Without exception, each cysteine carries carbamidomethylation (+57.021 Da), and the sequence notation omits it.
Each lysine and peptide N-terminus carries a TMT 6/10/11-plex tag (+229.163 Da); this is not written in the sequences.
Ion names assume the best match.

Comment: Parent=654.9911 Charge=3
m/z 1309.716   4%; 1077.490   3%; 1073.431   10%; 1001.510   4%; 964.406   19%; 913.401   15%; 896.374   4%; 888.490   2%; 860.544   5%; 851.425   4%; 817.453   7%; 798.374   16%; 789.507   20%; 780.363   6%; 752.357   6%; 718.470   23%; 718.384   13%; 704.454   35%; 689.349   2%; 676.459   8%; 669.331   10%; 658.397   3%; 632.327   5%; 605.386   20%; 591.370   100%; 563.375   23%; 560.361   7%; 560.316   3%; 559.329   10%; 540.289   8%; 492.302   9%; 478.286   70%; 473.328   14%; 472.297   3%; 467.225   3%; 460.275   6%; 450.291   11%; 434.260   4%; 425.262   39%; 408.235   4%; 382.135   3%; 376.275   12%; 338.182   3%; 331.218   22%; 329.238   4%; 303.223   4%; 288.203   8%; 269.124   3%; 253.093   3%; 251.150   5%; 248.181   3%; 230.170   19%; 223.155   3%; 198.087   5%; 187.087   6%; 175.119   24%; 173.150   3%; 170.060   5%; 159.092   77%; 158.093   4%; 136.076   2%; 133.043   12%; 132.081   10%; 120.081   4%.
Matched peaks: y_1 +R (175.119), y_2 +L (288.203), y_3 +H (425.262), y_4 +D (540.289), y_5 +E (669.331), y_6 +E (798.374), y_7 +N[Deamidated] (913.401), y_8 +C (1073.431), b_1 +T (331.218), b_2 +F (478.286), b_3 +L (591.370), b_4 +I (704.454), y_1-NH3 (158.093), y_3-NH3 (408.235), y_6-H2O (780.363), y_7-NH3 (896.374), b_2-H2O (460.275), a_1 (303.223), a_2 (450.291), a_3 (563.375), a_4 (676.459), internal-HL-CO (223.155), internal-HL (251.150), internal-DH (253.093), internal-EDH (382.135), immonium F (120.081), immonium C(cam) (133.043), immonium W (159.092), intact tag (230.170)
Possible sequences:
- TFLIWCN[Deamidated]EEDHLR, probability 0.99
Theoretical neutral mass: 1961.9508 Da
Precursor error: +0.3 ppm
Intensity explained: 69%
Bond coverage: 12 of 12

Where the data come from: Sample details: organism: Eulimnogammarus cyaneus; material: whole body; mixed conditions: heat shock (24.6 °C, 24 h), control 6 °C before and after exposition, pooled reference. Proteins were subjected to digestion with trypsin. Instrument of acquisition: Q Exactive. The software merged each recognised isotope cluster into one peak at charge 1.